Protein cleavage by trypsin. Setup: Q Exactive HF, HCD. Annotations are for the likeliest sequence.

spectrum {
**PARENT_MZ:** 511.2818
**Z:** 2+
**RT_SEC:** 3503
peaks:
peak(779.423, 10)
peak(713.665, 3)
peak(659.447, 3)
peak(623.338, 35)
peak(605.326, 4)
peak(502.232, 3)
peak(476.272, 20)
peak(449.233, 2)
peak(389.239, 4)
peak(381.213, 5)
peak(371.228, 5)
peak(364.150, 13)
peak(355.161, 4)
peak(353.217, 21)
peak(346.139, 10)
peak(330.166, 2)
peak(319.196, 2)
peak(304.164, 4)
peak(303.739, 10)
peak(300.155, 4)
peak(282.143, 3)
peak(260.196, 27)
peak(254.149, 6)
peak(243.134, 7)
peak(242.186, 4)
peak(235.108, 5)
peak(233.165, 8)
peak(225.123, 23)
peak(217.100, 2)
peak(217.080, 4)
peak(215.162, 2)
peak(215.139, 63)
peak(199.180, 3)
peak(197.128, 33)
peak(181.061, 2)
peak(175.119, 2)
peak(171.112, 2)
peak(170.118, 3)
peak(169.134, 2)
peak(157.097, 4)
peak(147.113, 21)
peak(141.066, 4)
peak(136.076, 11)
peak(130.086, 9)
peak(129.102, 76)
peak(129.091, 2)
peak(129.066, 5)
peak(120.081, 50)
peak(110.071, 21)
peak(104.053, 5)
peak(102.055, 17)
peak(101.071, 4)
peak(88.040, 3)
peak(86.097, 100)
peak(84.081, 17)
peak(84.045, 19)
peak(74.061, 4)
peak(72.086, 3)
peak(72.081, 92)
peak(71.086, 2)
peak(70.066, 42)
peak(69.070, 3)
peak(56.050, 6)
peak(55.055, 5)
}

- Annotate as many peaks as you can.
  y1: 147.113
y2: 260.196
y3: 389.239
y4: 476.272
y5: 623.338
y7: 779.423
b2: 243.134
b3: 300.155
y1-H2O: 129.102
y1-NH3: 130.086
y2-H2O: 242.186
y3-H2O: 371.228
y5-H2O: 605.326
b2-H2O: 225.123
b3-H2O: 282.143
b4-H2O: 381.213
a1: 102.055
a2: 215.139
int(GV): 157.097
int(LG): 171.112
int(SE): 217.080
int(FS): 235.108
int(GVF): 304.164
int(SEL): 330.166
int(FSE-H2O): 346.139
int(FSE): 364.150
imm V: 72.081
imm E-H2O: 84.045
imm K-NH3: 84.081
imm L/I: 86.097
imm F: 120.081

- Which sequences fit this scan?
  {"ELGVFSELK": 0.99}

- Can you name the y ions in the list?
  y1, y2, y3, y4, y5 and y7.

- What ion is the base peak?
  The ion imm L/I gives the peak at m/z 86.097; it corresponds to the immonium ion of leucine or isoleucine.

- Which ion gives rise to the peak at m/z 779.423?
  Identity of m/z 779.423: y7 - the last 7 residues (GVFSELK), charge 1+.

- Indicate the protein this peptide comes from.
  GMP synthase [glutamine-hydrolyzing] (guaA, A0ABN9YSB5), residues 27 to 35.